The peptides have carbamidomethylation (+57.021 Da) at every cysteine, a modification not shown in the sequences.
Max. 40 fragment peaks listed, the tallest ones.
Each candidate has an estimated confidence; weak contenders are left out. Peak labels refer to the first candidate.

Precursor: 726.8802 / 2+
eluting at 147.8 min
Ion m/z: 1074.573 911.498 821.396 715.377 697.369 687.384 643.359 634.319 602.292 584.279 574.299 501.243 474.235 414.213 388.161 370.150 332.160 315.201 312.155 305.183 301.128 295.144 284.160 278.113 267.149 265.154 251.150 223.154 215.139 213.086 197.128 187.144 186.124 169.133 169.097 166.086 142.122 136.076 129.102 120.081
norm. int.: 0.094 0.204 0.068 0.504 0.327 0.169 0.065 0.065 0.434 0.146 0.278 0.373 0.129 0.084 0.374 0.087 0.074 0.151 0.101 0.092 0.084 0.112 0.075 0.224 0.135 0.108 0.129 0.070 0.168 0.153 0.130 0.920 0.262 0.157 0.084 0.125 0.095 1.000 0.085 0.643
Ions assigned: {"immonium F": 120.081, "immonium Y": 136.076, "y1": 166.086, "a2": 187.144, "b2-H2O": 197.128, "b2": 215.139, "internal HL-CO": 223.154, "internal HL": 251.150, "y2": 265.154, "internal YN": 278.113, "b3-H2O": 284.160, "internal YH": 301.128, "internal SYH-H2O": 370.150, "internal SYH": 388.161, "internal YHL": 414.213, "internal PVYN": 474.235, "internal ISYH": 501.243, "a5": 574.299, "b5-H2O": 584.279, "b5": 602.292, "a6": 687.384, "b6-H2O": 697.369, "b6": 715.377, "b8": 911.498}
Plausible peptides:
#1 TISYHLPVYNVF 99%
Chemical formula: C71H101N15O18; Calculated monoisotopic mass: 1451.7449 Da; Error: +0.7 ppm; Taxon: Proteus mirabilis; Measured neutral mass: 1451.746 Da; Peptide ends: one end was not made by the enzyme; Order not shown by the fragments: T1-I2, S3-H5, P7-V8, Y9-N10

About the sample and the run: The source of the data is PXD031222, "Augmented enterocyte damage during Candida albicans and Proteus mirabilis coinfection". Species listed for the study: Candida albicans and Proteus mirabilis HI4320. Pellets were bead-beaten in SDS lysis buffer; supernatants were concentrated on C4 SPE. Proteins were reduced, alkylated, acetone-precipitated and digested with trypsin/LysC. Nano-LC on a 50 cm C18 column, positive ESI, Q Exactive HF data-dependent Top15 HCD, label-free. Experimental condition: strain: HI4320; medium: KBM cell culture medium; treatment: none (unconditioned medium); time: 5 h. The proteins had been digested by trypsin. Acquisition was done on Q Exactive HF.